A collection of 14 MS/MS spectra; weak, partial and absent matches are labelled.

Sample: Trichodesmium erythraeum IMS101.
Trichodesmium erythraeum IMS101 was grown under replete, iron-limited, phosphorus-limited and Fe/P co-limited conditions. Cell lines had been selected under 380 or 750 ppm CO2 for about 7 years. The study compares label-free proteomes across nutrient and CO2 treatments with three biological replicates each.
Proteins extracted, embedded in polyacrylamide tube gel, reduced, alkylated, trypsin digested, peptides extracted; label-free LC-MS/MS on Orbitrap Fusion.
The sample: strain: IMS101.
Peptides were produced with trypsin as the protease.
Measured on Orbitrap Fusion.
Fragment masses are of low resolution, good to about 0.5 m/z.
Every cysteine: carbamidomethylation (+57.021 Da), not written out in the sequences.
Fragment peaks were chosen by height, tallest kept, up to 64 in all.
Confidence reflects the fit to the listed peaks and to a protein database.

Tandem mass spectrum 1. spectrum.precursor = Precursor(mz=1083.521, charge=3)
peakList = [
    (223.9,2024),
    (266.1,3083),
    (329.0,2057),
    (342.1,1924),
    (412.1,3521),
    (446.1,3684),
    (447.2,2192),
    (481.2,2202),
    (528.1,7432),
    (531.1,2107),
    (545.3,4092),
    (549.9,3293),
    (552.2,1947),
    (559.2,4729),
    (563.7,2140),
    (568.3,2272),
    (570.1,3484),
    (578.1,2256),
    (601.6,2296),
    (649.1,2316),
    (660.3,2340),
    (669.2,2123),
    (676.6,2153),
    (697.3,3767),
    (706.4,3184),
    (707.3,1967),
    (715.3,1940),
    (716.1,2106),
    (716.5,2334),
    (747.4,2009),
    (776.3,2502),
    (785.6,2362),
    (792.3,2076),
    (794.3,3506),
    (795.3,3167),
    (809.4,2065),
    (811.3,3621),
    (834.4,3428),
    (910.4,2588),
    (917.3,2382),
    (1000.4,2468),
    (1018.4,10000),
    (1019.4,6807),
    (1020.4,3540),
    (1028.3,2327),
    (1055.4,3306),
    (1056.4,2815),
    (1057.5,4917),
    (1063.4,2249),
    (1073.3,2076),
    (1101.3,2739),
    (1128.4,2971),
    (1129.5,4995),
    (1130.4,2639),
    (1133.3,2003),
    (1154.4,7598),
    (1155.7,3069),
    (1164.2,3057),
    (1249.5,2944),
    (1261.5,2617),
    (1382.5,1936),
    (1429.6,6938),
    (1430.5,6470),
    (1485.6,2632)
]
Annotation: y4 (446.1); y5 +V (545.3); y6 +D (660.3); y7 +S (747.4); y8 +S (834.4); y10 +PS (1018.4); y12 +DQ (1261.5); y14 +PA (1429.6); y14^2 (715.3); b3 +QEA (329.0); b5 +LQ (570.1); b7 +QL (811.3); b9 +DE (1055.4); b10 +V (1154.4); b15^2 (910.4); b20^2 (1164.2); y10-H2O (1000.4); y11-H2O (1128.4); y11-NH3 (1129.5); b5-H2O (552.2); b11-H2O (1249.5); y10+i (1019.4); b9+i (1056.4); y11-NH3+i (1130.4)
Best match: QEALQQLDEVLEEFFPADQPSSSDVGLEK [0.90]
Mods: none | Formula: C142H218N34O53 | Calculated mass: 3247.5408 Da | Intensity explained: 44% | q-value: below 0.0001 | Protein: Gas vesicle protein GvpN (Tery_2329, Q112M3) | Protein positions: 279-307

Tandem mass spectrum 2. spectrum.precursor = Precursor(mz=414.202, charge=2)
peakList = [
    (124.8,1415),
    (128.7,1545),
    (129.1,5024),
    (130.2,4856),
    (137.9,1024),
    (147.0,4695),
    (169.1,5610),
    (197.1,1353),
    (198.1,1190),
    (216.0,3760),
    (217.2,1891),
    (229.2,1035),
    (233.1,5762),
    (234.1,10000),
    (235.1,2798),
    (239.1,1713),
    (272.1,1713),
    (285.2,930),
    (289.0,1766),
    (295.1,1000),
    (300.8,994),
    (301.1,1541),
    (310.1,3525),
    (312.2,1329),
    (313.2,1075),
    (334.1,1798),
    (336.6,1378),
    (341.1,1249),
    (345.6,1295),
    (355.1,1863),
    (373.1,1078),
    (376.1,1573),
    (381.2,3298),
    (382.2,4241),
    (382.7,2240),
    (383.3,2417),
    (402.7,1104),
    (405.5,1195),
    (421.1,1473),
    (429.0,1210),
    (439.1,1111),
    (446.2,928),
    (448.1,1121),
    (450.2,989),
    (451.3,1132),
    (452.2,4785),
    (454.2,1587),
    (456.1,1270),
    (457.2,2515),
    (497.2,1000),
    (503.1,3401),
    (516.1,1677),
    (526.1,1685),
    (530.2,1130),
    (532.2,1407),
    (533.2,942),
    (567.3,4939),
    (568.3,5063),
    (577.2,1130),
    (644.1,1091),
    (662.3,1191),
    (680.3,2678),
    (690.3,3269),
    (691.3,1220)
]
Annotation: y1 +K (147.0); y2 +S (234.1); y3 +F (381.2); y4 +A (452.2); y5 +D (567.3); y6 +L (680.3); b3 +M[+15.9949]LD (376.1); y1-H2O (129.1); y6-H2O (662.3); a2 (233.1)
Best match: M[+15.9949]LDAFSK [0.99]
Mods: oxidation on M1 | Formula: C36H58N8O12S | Calculated mass: 826.3895 Da | Intensity explained: 31% | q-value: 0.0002 | Protein: Phycobilisome protein (Tery_0998, Q117E8) | Protein positions: 1-7

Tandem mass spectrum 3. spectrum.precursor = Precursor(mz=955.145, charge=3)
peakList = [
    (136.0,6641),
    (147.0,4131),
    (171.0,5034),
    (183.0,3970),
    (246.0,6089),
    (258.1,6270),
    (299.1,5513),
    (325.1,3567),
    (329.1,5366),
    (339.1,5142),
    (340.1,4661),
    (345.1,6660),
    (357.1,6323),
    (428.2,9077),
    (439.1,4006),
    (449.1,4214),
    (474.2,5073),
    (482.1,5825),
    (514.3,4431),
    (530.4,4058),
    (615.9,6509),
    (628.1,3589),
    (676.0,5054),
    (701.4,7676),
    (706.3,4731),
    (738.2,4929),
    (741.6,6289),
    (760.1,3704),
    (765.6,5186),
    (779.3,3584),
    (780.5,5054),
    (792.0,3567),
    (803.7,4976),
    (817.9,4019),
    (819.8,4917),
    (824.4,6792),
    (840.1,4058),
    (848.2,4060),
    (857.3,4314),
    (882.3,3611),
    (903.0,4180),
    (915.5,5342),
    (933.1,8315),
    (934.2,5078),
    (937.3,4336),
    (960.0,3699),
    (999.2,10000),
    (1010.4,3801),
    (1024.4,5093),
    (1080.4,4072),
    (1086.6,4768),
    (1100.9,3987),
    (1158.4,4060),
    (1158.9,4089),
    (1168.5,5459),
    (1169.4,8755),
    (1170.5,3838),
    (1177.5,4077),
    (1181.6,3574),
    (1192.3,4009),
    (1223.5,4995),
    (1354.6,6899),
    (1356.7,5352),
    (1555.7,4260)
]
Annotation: y1 +K (147.0); y2 +V (246.0); y3 +V (345.1); y4 +E (474.2); y10 (1086.6); y11 +H (1223.5); y12 +M (1354.6); y16^2 (903.0); y18^2 +QD (1024.4); y21^2 +GMT (1169.4); b2 +VA (171.0); b3 +Q (299.1); b4 +E (428.2); b13^2 (706.3); Y immonium (136.0)
Best match: VAQEVGMTQDSYTVMHLDLASLEVVK [0.99]
Mods: none | Formula: C124H203N31O42S2 | Calculated mass: 2862.4143 Da | Intensity explained: 27% | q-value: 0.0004 | Protein: Protochlorophyllide reductase (Tery_0109, Q11A66) | Protein positions: 47-72

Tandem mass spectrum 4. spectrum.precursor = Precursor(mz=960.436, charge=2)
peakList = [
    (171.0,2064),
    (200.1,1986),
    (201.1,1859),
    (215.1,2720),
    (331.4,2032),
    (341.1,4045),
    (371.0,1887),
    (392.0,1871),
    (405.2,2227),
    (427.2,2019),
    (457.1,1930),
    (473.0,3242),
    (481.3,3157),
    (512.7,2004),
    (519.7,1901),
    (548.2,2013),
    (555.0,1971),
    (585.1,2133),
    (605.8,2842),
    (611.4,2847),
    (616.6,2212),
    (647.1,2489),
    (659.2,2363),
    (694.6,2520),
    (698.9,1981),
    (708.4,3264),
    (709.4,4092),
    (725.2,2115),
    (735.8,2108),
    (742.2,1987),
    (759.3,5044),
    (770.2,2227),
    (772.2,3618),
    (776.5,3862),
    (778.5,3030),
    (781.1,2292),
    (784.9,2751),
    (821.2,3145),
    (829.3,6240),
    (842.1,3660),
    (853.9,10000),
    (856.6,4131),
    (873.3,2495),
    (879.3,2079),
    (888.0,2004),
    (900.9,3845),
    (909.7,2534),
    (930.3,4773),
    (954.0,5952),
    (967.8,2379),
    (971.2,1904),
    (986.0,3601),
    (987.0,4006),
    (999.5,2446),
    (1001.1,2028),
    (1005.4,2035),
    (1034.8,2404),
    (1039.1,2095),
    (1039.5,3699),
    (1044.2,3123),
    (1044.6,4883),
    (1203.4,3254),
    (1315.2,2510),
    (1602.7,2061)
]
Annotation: y6 (709.4); a2 (200.1); a4 (457.1)
Best match: LNQEAEYYLSQGDFDK [0.60] or another sequence or form [0.40]

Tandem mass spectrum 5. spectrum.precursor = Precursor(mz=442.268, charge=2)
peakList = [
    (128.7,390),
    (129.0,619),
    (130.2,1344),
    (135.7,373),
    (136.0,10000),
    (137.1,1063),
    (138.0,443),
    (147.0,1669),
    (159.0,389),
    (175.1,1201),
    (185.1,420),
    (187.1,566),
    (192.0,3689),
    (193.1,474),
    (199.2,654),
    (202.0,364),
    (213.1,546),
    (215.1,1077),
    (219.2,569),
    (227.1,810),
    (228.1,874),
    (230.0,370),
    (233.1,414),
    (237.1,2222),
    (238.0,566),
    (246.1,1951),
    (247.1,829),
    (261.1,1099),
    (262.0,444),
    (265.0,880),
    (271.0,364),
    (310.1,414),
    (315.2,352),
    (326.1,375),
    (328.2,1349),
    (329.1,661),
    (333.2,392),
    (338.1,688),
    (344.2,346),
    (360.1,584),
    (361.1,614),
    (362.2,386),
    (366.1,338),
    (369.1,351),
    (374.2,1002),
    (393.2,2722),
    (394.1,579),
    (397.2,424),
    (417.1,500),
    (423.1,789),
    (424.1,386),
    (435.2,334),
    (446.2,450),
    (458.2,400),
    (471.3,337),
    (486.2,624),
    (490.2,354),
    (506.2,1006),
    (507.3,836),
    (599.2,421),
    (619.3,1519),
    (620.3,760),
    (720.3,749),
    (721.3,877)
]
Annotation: y1 +K (147.0); y2 +V (246.1); y3 +F (393.2); y4 +L (506.2); y5 +I (619.3); b2 +YT (265.0); y1-H2O (129.0); y2-H2O (228.1); b3-H2O (360.1); a2 (237.1); y3+i (394.1)
Best match: YTILFVK [0.99]
Mods: none | Formula: C45H70N8O10 | Calculated mass: 882.5215 Da | Intensity explained: 25% | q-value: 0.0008 | Protein: GCN5-related N-acetyltransferase (Tery_0901, Q117M2) | Protein positions: 224-230

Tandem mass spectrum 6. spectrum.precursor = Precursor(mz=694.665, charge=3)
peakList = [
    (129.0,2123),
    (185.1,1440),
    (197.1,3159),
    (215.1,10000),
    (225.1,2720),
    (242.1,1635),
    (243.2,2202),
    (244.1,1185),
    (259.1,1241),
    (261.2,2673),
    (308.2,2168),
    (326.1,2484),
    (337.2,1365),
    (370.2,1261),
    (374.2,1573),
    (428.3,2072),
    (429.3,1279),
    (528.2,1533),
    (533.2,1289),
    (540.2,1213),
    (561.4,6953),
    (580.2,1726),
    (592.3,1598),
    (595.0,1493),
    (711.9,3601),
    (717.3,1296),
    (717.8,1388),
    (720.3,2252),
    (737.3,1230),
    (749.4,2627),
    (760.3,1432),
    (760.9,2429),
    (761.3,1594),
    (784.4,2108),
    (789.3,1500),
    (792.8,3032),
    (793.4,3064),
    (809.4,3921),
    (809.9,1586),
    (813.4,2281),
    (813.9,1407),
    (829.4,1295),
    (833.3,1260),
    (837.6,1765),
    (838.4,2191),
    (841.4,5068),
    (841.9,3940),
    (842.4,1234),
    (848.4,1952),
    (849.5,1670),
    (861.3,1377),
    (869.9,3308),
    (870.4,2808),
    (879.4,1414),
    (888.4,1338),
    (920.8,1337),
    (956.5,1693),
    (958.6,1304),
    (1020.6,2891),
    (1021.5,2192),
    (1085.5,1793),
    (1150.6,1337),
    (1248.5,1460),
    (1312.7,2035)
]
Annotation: y2 +NK (261.2); y3 +I (374.2); y5 +AM[+15.9949] (592.3); y6 +Q (720.3); y7 +K (848.4); y9 +GD (1020.6); y11 +YE (1312.7); y13^2 +GQ (749.4); y14^2 +S (792.8); y15^2 +P (841.4); y15^3 (561.4); y16^2 +G (869.9); y17^2 +T (920.8); b2 +EL (243.2); y12-H2O^2 (711.9); b2-H2O (225.1); b3-H2O (326.1); a2 (215.1); y9+i (1021.5)
Best match: ELTGPSGQYEGDKQAM[+15.9949]INK [0.99]
Mods: oxidation on M16 | Formula: C87H140N24O33S | Calculated mass: 2080.9735 Da | Intensity explained: 43% | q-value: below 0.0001 | Protein: 6-phosphogluconate dehydrogenase, decarboxylating (Tery_1834, Q114I4) | Protein positions: 304-322

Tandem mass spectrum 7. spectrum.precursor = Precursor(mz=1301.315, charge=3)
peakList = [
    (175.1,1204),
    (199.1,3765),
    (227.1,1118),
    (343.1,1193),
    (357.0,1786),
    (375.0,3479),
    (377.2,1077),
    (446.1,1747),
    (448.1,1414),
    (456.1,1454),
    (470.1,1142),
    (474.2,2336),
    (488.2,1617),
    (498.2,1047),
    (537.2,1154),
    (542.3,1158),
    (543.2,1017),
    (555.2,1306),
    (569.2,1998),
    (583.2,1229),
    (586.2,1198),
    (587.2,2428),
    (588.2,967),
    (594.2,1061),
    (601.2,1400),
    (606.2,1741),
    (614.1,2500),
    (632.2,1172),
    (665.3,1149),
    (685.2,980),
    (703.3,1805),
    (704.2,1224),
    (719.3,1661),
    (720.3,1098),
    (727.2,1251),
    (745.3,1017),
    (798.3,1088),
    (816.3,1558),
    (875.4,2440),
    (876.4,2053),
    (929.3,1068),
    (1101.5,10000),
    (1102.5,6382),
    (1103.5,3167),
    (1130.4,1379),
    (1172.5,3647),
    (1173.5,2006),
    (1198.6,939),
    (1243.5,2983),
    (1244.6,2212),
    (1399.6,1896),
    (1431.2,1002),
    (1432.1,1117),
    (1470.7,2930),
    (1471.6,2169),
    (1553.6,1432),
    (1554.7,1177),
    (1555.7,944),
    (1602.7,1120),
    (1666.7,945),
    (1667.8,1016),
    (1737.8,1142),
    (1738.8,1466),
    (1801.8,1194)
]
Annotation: y1 +R (175.1); y3 +AM (377.2); y4 +A (448.1); y6 +SA (606.2); y7 +I (719.3); y9 +GV (875.4); y11 +PE (1101.5); y12 +A (1172.5); y13 +A (1243.5); y16 +GIG (1470.7); y19 +ALM[+15.9949] (1801.8); y25^2 (1198.6); y29^2 (1431.2); y36^2 (1737.8); b2 +LI (227.1); b6 (601.2); b10 (929.3); b6-H2O (583.2); a2 (199.1); y11+i (1102.5); y12+i (1173.5); y13+i (1244.6); y16+i (1471.6)
Best match: LISDGDVSAAISCAFAGTNIHALM[+15.9949]GIGAAPEGVISAAAMR [0.90]
Mods: oxidation on M24 | Formula: C166H273N47O55S3 | Calculated mass: 3900.9172 Da | Intensity explained: 47% | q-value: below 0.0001 | Protein: D-fructose 1,6-bisphosphatase class 2/sedoheptulose 1,7-bisphosphatase (Tery_0948, Q117I5) | Protein positions: 195-234

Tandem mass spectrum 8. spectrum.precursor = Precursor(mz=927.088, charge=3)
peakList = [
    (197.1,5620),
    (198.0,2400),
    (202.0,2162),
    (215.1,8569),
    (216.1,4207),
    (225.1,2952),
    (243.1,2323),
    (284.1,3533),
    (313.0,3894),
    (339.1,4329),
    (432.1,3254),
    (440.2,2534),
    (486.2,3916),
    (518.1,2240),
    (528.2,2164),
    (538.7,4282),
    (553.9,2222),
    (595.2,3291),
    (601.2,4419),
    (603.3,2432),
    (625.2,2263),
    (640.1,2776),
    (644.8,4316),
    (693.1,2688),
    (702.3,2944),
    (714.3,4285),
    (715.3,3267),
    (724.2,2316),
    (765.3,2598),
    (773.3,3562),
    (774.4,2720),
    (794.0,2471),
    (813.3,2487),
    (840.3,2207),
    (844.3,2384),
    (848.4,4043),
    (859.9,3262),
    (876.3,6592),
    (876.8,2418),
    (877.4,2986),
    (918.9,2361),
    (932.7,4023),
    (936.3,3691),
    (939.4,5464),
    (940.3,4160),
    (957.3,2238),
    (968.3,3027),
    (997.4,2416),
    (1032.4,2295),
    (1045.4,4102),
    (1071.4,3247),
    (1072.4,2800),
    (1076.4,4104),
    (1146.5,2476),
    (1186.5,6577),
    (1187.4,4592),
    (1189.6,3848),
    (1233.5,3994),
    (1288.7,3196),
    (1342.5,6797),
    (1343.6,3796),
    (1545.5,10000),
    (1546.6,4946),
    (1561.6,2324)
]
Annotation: y2 +HK (284.1); y4 +TT (486.2); y5 +D (601.2); y6 +L (714.3); y9 +NNE (1071.4); y10 +D (1186.5); y12 +GV (1342.5); b2 +EI (243.1); b2-H2O (225.1); b3-H2O (339.1); b4-H2O (440.2); b12-H2O^2 (644.8); a2 (215.1); y9+i (1072.4); y10+i (1187.4); y12+i (1343.6)
Best match: EINTDTNFGINSMGVDNNELDTTHK [0.90]
Mods: none | Formula: C114H179N33O46S | Calculated mass: 2778.2403 Da | Intensity explained: 30% | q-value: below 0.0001 | Protein: DUF6603 domain-containing protein (Tery_1092, Q116W6) | Protein positions: 924-948

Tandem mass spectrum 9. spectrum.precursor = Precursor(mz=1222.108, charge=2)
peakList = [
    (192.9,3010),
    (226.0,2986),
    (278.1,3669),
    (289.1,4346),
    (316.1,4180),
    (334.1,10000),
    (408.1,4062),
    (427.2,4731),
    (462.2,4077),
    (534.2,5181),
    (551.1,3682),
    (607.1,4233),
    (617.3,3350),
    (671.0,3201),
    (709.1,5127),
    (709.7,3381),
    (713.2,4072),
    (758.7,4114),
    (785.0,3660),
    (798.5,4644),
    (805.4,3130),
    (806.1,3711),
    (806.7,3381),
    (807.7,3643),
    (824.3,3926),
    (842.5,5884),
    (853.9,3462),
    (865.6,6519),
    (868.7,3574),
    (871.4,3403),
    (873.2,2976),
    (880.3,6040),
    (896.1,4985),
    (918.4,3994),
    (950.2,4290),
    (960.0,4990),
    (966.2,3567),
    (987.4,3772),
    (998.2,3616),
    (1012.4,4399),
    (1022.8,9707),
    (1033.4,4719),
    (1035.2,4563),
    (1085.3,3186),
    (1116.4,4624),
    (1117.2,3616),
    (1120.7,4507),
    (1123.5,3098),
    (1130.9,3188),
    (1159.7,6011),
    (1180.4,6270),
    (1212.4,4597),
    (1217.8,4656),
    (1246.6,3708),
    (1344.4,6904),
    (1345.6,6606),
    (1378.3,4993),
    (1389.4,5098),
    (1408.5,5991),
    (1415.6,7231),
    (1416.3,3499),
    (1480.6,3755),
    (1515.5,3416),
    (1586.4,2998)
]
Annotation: y4 (462.2); y8 (805.4); y9 +I (918.4); y10 +D (1033.4); y11 +M[+15.9949] (1180.4); y13 +DL (1408.5); b3 +GYL (334.1); b6-H2O (617.3); a2 (192.9)
Best match: GYLITSSELADLM[+15.9949]DINASAVTSR [0.90]
Mods: oxidation on M13 | Formula: C103H171N27O39S | Calculated mass: 2442.1948 Da | Intensity explained: 16% | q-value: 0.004 | Protein: Ribonuclease H (Tery_4732, Q10VN1) | Protein positions: 38-60

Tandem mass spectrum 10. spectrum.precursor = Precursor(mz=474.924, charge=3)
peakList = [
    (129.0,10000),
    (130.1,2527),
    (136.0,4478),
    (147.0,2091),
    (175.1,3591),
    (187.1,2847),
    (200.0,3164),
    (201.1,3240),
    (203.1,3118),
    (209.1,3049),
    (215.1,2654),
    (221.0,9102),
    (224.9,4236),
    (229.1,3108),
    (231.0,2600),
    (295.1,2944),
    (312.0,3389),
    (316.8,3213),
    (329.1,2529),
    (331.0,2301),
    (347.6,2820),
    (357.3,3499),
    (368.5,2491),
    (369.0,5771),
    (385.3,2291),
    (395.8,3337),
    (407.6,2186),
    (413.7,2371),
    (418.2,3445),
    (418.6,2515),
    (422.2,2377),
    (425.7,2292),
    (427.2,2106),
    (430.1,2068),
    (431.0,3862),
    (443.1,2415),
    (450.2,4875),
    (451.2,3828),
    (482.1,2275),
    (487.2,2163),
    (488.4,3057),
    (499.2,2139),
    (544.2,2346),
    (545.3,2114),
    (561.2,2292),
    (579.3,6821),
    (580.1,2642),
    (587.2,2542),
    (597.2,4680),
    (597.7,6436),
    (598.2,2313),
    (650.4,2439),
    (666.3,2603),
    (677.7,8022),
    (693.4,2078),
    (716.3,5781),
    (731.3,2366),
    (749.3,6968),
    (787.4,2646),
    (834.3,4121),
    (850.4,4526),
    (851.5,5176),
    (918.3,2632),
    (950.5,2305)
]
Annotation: y1 +R (175.1); y3 +FK (450.2); y4 +E (579.3); y6 +GI (749.3); y7 +T (850.4); y7^2 (425.7); b7 (731.3); b9^2 +IE (487.2); b8-H2O^2 (413.7); y4+i (580.1)
Best match: DKTEVTGIEFKR [0.98]
Mods: none | Formula: C62H103N17O21 | Calculated mass: 1421.7514 Da | Intensity explained: 17% | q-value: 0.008 | Protein: Geranylgeranyl reductase (Tery_3777, Q10Y50) | Protein positions: 111-122

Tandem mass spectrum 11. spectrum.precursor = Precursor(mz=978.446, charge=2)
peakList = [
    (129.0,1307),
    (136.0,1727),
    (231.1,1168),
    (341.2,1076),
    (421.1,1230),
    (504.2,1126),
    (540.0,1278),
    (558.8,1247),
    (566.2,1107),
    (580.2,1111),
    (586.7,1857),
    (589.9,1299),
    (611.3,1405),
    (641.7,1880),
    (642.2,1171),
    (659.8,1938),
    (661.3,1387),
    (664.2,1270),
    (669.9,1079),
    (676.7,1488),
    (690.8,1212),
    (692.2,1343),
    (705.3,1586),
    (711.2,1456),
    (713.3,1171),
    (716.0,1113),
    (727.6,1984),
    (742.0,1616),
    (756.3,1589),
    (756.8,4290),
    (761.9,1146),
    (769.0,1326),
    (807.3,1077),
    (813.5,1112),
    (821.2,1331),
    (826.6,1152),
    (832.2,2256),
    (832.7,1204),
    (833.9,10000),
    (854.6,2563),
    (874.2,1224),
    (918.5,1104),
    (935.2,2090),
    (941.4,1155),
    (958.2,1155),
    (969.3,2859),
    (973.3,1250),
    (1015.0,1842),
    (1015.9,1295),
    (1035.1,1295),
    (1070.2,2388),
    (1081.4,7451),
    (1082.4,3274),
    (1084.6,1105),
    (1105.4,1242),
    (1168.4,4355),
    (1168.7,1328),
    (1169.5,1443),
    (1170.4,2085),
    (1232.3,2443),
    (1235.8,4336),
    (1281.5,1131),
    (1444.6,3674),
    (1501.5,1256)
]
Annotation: y4 (566.2); y10 (1232.3); b5 (611.3); precursor-H2O^2 (969.3); Y immonium (136.0)
Best match: FDKGYISPYFATDM[+15.9949]ER [0.90]
Mods: oxidation on M14 | Formula: C89H126N20O28S | Calculated mass: 1954.8771 Da | Intensity explained: 8% | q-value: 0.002 | Protein: Chaperonin GroEL 2 (groEL2, Q10WQ4) | Protein positions: 194-209

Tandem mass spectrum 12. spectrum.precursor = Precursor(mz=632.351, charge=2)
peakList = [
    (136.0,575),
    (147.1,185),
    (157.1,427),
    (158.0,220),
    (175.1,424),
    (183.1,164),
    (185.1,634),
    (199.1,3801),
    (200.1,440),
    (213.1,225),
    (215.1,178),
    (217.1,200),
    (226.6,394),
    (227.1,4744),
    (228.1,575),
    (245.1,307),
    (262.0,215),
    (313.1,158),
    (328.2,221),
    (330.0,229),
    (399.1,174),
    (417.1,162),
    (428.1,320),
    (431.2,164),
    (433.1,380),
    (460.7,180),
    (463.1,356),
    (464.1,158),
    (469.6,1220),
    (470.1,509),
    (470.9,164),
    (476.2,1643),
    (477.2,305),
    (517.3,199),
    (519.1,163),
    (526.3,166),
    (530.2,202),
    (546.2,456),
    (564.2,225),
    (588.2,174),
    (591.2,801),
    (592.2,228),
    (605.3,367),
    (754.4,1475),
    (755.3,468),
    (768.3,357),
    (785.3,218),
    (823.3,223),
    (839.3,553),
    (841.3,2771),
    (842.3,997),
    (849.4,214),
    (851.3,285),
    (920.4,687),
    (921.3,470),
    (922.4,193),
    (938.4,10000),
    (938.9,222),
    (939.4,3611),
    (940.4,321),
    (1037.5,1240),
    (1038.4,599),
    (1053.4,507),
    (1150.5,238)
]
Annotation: y1 +R (175.1); y2 +S (262.0); y4 +TI (476.2); y5 +D (591.2); y6 +Y (754.4); y7 +S (841.3); y8 +P (938.4); y8^2 (469.6); y9 +V (1037.5); y10 +L (1150.5); b2 +IL (227.1); y1-H2O (157.1); y2-NH3 (245.1); y7-H2O (823.3); y8-H2O (920.4); a2 (199.1); Y immonium (136.0); y4+i (477.2); y5+i (592.2); y6+i (755.3); y7+i (842.3); y9+i (1038.4)
Best match: ILVPSYDTISR [0.99]
Mods: none | Formula: C57H94N14O18 | Calculated mass: 1262.6871 Da | Intensity explained: 69% | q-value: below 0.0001 | Protein: Patatin (Tery_1796, Q114L9) | Protein positions: 132-142

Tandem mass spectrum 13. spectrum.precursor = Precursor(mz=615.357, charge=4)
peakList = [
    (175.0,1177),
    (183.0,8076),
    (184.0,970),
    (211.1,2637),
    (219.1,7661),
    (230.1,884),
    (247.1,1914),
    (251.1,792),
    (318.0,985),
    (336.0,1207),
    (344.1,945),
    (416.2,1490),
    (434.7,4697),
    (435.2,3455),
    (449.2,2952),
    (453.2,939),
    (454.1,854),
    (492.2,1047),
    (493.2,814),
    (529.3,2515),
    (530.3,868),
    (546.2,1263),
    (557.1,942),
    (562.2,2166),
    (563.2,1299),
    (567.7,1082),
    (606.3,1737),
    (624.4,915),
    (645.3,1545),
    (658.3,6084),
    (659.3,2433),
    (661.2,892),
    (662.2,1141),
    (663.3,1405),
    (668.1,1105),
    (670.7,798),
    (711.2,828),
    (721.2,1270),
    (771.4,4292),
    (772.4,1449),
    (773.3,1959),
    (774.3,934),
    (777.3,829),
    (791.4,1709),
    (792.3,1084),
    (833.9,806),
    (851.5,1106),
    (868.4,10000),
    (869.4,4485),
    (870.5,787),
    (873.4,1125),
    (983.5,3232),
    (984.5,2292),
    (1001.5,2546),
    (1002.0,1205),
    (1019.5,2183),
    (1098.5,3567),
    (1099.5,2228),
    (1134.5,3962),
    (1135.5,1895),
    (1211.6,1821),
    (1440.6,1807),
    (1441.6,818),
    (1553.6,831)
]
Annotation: y1 +R (175.0); y3 +IK (416.2); y4 +I (529.3); y5 +E (658.3); y6 +I (771.4); y7 +P (868.4); y7^2 (434.7); y8 +D (983.5); y8^2 (492.2); y9 +D (1098.5); y10 +L (1211.6); y10^2 (606.3); y11^2 +Q (670.7); y12 +T (1440.6); y12^2 (721.2); y13 +L (1553.6); y13^2 (777.3); y14^2 +L (833.9); y17^2 +PTH (1001.5); y17^3 (668.1); b2 +VF (247.1); b3 +P (344.1); b8^2 (453.2); b11^2 +LTQ (624.4); y7-NH3 (851.5); a2 (219.1); y4+i (530.3); y5+i (659.3); y6+i (772.4); y7+i (869.4); y8+i (984.5); y9+i (1099.5); y12+i (1441.6)
Best match: VFPIPTHLLTQLDDPIEIIKR [0.99]
Mods: none | Formula: C115H188N28O31 | Calculated mass: 2457.3995 Da | Intensity explained: 60% | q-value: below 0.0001 | Protein: F420-0:Gamma-glutamyl ligase (Tery_4381, Q10WK3) | Protein positions: 185-205

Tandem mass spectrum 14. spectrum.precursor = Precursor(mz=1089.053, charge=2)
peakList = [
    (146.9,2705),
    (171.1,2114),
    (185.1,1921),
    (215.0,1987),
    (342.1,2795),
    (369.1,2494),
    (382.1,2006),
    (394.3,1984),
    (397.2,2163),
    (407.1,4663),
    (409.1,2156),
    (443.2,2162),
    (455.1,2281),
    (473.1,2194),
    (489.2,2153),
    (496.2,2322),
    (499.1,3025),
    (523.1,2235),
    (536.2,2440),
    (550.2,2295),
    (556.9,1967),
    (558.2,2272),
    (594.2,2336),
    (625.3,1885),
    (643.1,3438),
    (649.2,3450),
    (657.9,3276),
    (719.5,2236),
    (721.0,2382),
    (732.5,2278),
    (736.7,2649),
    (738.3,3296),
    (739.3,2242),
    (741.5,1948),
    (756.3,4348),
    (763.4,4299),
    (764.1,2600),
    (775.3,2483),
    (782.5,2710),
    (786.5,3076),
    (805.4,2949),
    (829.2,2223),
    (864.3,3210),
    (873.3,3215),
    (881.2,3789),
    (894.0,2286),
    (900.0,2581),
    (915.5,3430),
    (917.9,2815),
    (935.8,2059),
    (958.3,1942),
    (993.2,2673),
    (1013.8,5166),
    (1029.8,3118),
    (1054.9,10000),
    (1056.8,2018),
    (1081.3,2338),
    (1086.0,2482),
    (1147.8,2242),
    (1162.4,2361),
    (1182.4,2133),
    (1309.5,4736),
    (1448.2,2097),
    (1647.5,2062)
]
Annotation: y1 +K (146.9); y3 +ME (407.1); y4 +E (536.2); y5 +I (649.2); y6 +N (763.4); y7 +T (864.3); b2 +VA (171.1); b6 (643.1); b7 +L (756.3); y10-H2O (1162.4); b6-H2O (625.3); b7-H2O (738.3)
Best match: VALEETLIQTSQTNIEMEK [0.99]
Mods: none | Formula: C92H157N23O35S | Calculated mass: 2176.0933 Da | Intensity explained: 22% | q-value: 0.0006 | Protein: Tetratricopeptide TPR_2 (Tery_3314, Q10ZA6) | Protein positions: 224-242